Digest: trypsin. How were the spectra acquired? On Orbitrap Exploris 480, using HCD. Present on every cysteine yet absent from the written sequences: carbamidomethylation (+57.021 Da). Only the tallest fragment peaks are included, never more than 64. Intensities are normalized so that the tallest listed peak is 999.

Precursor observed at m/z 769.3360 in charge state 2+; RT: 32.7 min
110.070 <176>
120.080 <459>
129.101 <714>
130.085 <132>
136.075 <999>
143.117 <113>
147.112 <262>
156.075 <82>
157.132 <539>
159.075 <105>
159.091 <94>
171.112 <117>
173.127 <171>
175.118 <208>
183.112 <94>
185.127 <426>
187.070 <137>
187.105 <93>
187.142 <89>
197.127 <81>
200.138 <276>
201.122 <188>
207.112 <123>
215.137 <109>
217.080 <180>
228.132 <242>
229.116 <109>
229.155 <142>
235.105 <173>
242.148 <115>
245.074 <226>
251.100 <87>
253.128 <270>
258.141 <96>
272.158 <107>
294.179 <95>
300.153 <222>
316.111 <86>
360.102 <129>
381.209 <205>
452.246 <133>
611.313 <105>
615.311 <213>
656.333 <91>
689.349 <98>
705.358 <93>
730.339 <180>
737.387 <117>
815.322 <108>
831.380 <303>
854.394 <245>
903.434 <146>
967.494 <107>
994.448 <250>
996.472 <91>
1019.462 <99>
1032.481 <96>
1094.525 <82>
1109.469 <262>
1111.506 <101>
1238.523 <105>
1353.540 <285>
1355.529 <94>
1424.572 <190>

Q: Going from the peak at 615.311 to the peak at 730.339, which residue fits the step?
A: The observed gap, 115.028, agrees with the residue mass of aspartate (D), 115.027.

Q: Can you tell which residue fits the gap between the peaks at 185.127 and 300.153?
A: The interval measures 115.026 and matches aspartate (D), residue mass 115.027.

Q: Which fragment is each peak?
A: y1 +K at 147.112; y2 +F at 294.179; y3 +S at 381.209; y4 +A at 452.246; y5 +Y at 615.311; y6 +D at 730.339; y7 +T at 831.380; y8 +Y at 994.448; y9 +D at 1109.469; y10 +E at 1238.523; y11 +D at 1353.540; y12 +A at 1424.572; b2 +IA at 185.127; b3 +D at 300.153; y1-H2O at 129.101; y1-NH3 at 130.085; a2 at 157.132; a3 at 272.158; internal-AS at 159.075; internal-AD at 187.070; internal-YA-CO at 207.112; internal-TD at 217.080; internal-YA at 235.105; internal-DE at 245.074; internal-ADE at 316.111; internal-DED at 360.102; imm. F at 120.080; imm. Y at 136.075

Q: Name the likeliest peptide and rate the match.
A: IADEDYTDYASFK
Confidence: 99%

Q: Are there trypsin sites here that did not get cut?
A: The peptide contains none.

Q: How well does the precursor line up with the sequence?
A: That is an error of -3.0 ppm, since the calculated m/z is 769.3383.

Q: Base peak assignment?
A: m/z 136.075: imm. Y, the immonium ion of tyrosine.

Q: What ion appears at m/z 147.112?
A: m/z 147.112 is y1: the last residue (K), charge 1+.